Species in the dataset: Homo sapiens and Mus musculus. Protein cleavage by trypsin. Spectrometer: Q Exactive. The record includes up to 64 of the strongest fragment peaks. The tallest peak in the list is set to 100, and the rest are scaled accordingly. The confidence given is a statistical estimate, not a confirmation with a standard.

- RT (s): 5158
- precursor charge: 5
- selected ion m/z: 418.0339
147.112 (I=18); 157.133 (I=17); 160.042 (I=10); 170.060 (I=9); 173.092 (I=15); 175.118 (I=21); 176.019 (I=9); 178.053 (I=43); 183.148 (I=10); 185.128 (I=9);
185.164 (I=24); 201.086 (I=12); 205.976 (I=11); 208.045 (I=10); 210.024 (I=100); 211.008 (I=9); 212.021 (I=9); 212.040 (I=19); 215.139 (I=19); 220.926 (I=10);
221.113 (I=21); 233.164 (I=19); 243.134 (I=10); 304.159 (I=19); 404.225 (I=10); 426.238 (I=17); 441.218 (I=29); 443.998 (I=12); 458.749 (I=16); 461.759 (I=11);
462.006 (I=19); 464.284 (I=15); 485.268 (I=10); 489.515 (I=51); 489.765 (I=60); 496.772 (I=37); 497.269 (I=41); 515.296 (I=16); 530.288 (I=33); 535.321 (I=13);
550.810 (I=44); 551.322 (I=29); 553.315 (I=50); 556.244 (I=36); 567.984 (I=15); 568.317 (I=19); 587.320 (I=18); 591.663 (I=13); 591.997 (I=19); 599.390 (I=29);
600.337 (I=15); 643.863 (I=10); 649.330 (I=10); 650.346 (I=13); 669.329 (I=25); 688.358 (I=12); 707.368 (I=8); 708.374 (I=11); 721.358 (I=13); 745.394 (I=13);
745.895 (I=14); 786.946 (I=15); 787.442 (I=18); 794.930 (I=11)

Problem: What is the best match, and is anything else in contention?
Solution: LEAALVKRPNPDILDHER
Est. probability: 0.99
Lower-ranked matches: none close

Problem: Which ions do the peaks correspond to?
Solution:
ion	m/z
y1	175.118
a2	215.139
y3^2	221.113
b2	243.134
y2	304.159
y3	441.218
y12^3	497.269
y13^3	530.288
y4	556.244
y14^3	567.984
y14^3 iso1	568.317
y15^3	591.663
y15^3 iso1	591.997
b12-H2O^2	643.863
internal PNPDIL	650.346
y5	669.329
y12^2	745.394
y12^2 iso1	745.895
y13^2	794.930

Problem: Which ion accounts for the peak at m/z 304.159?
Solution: m/z 304.159 = y2; the last 2 residues (ER), charge 1+.

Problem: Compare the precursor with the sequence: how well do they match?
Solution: Calculation gives m/z 418.0339, hence an error of 0.0 ppm.